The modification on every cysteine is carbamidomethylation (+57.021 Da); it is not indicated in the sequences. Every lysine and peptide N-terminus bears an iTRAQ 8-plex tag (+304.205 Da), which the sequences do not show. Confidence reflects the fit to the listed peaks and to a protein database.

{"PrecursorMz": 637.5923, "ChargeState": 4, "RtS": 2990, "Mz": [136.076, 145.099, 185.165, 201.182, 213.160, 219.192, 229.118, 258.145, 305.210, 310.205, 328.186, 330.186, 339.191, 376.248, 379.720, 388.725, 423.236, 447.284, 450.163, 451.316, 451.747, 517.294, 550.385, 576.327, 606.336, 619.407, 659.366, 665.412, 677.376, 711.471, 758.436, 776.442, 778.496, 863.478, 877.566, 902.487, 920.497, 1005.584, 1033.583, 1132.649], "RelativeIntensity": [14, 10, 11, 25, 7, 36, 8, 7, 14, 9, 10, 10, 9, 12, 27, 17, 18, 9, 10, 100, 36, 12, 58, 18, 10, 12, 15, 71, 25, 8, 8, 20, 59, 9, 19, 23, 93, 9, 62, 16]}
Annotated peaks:
y1 +K: 451.316
y3 +PA: 619.407
y3(2+): 310.205
b3 +SVD: 606.336
b5 +IG: 776.442
b5-18: 758.436
imm Y: 136.076
tag ion: 305.210
Sequence: SVDIGDGTNYINFDLPAK, probability 60%

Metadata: Source species: Penaeus vannamei. Conditions of this sample: material: hepatopancreas; treatment: white spot syndrome virus infection; time: 12 h post infection. The proteins underwent trypsin digestion. Note that the instrument was Q Exactive HF.